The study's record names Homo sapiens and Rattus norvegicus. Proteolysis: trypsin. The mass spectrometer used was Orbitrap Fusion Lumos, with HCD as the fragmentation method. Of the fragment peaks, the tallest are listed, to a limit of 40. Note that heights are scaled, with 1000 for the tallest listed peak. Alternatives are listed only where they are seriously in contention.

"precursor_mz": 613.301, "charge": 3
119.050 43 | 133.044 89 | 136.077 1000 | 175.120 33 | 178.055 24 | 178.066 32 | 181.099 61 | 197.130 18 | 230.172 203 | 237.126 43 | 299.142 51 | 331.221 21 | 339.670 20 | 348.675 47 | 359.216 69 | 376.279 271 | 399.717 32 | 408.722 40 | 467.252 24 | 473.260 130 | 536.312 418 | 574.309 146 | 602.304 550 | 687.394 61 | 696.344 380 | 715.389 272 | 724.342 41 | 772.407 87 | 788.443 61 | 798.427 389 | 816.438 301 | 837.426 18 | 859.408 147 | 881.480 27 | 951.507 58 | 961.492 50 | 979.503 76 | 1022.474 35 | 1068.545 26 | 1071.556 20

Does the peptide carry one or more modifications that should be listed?
Yes. Modification(s): a TMT 6/10/11-plex tag on the N-terminus, carbamidomethylation on C8, carbamidomethylation on C9 and a TMT 6/10/11-plex tag on K10.

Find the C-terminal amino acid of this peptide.
Lysine, K.

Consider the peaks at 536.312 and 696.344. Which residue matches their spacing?
The peaks are 160.032 apart, matching cysteine (C) with carbamidomethylation with residue mass 160.031.

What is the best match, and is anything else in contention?
[TMT6plex]-ENELTYYC[Carbamidomethyl]C[Carbamidomethyl]K[TMT6plex] (0.99)

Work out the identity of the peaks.
Y immonium (136.077), b_3 (602.304), y_2 (536.312), b_5-H2O (798.427), y_3 (696.344), b_5 (816.438), b_4 (715.389), y_1 (376.279), whole tag (230.172), y_4 (859.408), a_3 (574.309), b_2 (473.260), C(cam) immonium (133.044), b_6 (979.503), b_1 (359.216), a_5 (788.443), a_4 (687.394), a_6 (951.507), b_6-H2O (961.492), y_3++ (348.675), y_5 (1022.474), a_1 (331.221)